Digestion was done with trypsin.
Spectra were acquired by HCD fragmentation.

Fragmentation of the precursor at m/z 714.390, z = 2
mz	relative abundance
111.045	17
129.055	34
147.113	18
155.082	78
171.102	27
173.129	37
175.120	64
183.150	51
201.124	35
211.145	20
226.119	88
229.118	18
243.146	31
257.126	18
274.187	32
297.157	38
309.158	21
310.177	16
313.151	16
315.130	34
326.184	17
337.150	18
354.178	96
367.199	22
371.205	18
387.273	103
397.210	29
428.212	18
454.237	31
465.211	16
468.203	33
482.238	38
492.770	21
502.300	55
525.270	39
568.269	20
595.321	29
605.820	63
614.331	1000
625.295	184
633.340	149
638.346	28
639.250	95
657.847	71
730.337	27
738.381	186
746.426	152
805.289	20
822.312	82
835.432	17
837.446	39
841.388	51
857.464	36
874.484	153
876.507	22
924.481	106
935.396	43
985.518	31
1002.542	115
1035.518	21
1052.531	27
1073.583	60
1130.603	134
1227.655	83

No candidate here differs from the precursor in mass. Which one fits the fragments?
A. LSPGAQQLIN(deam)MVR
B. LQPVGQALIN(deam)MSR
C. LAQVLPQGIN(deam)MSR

Which one? A, LSPGAQQLIN(deam)MVR.

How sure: 99%
Labelled peaks: {"internal-PG": 155.082, "a2+": 173.129, "y1+": 175.120, "b2+": 201.124, "internal-PGA": 226.119, "internal-IN(deam)": 229.118, "internal-QQ": 257.126, "y2+": 274.187, "internal-SPGA": 313.151, "internal-PGAQ": 354.178, "internal-PGAQQ": 482.238, "internal-PGAQQL": 595.321, "y11-NH3++": 605.820, "y11++": 614.331, "y5+": 633.340, "y12++": 657.847, "y6+": 746.426, "y7-NH3+": 857.464, "y7+": 874.484, "y8-NH3+": 985.518, "y8+": 1002.542, "y9+": 1073.583, "y10+": 1130.603, "y11+": 1227.655}